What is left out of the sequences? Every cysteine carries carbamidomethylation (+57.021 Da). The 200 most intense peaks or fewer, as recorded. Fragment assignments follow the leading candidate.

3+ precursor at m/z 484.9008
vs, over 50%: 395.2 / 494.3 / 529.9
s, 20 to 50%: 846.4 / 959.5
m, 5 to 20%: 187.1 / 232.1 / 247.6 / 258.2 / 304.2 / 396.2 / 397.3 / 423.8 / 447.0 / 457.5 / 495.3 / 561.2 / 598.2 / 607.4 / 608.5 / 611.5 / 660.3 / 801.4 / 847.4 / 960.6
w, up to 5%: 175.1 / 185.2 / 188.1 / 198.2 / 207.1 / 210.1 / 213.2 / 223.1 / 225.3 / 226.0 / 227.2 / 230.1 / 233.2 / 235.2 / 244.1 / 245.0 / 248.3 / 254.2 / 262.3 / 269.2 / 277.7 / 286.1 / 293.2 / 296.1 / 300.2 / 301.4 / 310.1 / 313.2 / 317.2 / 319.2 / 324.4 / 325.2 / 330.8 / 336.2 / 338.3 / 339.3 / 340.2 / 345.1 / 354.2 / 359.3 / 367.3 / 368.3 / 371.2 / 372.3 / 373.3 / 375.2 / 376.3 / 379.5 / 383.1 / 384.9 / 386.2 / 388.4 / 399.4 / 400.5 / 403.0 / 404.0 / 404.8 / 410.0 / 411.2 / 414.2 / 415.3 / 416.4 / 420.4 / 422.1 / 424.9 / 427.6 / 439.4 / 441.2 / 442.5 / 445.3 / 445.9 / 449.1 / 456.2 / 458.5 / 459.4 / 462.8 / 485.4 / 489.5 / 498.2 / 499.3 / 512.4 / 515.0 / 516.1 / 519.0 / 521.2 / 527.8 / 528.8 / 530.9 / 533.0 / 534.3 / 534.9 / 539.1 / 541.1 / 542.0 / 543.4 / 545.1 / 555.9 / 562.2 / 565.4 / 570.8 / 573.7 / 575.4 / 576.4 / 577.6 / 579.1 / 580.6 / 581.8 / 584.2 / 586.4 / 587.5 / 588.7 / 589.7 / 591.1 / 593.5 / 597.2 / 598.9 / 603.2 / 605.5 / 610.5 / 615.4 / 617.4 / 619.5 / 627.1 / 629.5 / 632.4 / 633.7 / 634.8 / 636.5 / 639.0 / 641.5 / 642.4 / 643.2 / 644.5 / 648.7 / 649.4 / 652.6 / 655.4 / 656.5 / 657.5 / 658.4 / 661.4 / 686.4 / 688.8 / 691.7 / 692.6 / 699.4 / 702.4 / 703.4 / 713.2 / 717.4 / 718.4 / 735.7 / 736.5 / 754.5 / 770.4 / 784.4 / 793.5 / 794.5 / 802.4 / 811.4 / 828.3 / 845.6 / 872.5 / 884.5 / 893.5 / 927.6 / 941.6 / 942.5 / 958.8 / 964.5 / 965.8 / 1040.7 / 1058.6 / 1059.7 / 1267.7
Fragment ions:
y2 232.1
y3 395.2
y4 494.3
b3 371.2
b7 959.5
b8 1058.6
b8++ 529.9
b9++ 611.5
y3 isotope 396.2
y4 isotope 495.3
b7 isotope 960.6
b8 isotope 1059.7
First choice: ELQSWEWVYGR
P(correct): 95%
Theoretical neutral mass: 1451.6834 Da; Precursor error: -1.9 ppm; Share of listed intensity explained: 44%; Cleavages seen: 4 of 10; Neutral mass: 1451.681 Da; Residues whose order the peaks leave open: E1-Q3, S4-W7, G10-R11

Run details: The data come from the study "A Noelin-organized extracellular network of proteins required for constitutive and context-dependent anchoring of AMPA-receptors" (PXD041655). The study's record names Mus musculus and Rattus norvegicus. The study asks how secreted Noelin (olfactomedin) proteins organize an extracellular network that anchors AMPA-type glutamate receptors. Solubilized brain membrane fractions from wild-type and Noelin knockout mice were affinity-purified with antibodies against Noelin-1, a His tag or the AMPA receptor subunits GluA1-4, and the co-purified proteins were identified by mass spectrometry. Sample conditions: method: Orbitrap Elite, nanoLC-MS/MS, CID top-10, positive; genotype: wild type; treatment: affinity purification with anti-GluA1-4 antibody mix. Peptides were produced with trypsin as the protease. Fragmentation | CID. Fragment masses are of low resolution, good to about 0.5 m/z.